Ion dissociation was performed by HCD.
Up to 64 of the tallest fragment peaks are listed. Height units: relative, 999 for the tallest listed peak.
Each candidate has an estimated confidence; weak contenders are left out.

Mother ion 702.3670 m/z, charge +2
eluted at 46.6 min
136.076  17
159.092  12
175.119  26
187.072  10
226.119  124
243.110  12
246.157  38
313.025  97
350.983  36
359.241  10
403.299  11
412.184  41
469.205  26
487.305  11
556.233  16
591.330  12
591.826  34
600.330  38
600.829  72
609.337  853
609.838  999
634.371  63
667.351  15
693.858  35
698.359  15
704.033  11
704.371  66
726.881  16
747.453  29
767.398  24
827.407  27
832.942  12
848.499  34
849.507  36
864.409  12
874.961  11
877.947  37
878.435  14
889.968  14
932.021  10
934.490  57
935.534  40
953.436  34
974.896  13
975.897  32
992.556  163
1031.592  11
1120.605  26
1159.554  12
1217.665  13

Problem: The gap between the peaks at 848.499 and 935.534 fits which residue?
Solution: gap=87.035; residue=serine (S); residue mass=87.032

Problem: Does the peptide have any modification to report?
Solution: No modification to report.

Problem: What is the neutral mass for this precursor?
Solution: Multiplying (m/z − 1.00728) by 2 gives a neutral mass of 1402.719 Da.

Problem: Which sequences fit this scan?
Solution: ADPQGSTIFQIAR, 99%

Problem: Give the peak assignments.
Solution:
175.119	y1
187.072	b2
226.119	internal PQ
246.157	y2
359.241	y3
412.184	b4
469.205	b5
487.305	y4
556.233	b6
600.330	y11-H2O++
600.829	y11-NH3++
609.337	y11++
609.838	y11++ 13C
634.371	y5
693.858	parent-NH3++
747.453	y6
848.499	y7
849.507	y7 13C
935.534	y8
992.556	y9
1120.605	y10
1217.665	y11

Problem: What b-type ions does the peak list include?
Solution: b2, b4, b5 and b6.